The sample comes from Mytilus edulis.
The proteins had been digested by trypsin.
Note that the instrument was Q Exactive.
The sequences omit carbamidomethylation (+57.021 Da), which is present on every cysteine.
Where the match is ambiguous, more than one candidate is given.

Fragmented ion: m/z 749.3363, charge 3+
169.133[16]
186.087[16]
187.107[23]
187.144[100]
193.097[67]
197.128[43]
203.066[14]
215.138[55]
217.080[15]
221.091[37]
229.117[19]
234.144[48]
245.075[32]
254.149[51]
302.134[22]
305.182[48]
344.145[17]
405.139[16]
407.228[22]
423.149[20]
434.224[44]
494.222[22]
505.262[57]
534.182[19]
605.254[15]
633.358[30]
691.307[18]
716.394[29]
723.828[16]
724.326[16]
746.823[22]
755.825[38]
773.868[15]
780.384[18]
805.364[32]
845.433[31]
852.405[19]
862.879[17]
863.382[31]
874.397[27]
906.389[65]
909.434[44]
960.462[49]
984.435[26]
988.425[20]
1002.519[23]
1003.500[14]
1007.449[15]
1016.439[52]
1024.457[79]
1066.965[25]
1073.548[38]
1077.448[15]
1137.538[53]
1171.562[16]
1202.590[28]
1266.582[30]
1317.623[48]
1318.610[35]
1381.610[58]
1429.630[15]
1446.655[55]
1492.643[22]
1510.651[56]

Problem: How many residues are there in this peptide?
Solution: 20 residues.

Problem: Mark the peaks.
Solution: {"187.144": "a(2)", "193.097": "GY-28 internal", "197.128": "b(2)-18", "203.066": "SD internal", "215.138": "b(2)", "217.080": "ED-28 internal", "221.091": "GY internal", "229.117": "VE internal", "234.144": "y(2)", "245.075": "ED internal", "254.149": "b(3)-18", "302.134": "SDV internal", "305.182": "y(3)", "344.145": "DVE internal", "423.149": "GYSD internal", "434.224": "y(4)", "505.262": "y(5)", "633.358": "y(6)", "691.307": "y(12)^2", "716.394": "y(7)-64", "723.828": "y(13)-64^2", "724.326": "y(13)-64^2 isotope", "746.823": "y(13)-18^2", "755.825": "y(13)^2", "780.384": "y(7)", "805.364": "y(14)^2", "845.433": "y(8)-64", "862.879": "y(15)^2", "863.382": "y(15)^2 isotope", "874.397": "y(16)-64^2", "906.389": "y(16)^2", "909.434": "y(8)", "960.462": "y(9)-64", "984.435": "y(18)-64^2", "1016.439": "y(18)^2", "1024.457": "y(9)", "1066.965": "y(19)^2", "1073.548": "y(10)-64", "1137.538": "y(10)", "1202.590": "y(11)-64", "1266.582": "y(11)", "1381.610": "y(12)", "1446.655": "y(13)-64", "1492.643": "y(13)-18", "1510.651": "y(13)"}

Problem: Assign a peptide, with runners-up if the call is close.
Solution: LTGYSDVEDELDEM(ox)KAEASK (prob. 99%)

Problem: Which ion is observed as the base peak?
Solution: m/z 187.144, ion a(2), the first 2 residues (LT), charge 1+, minus CO.

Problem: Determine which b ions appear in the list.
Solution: b2.

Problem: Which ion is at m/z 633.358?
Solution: The peak at m/z 633.358 comes from y(6), that is, the last 6 residues (KAEASK), charge 1+.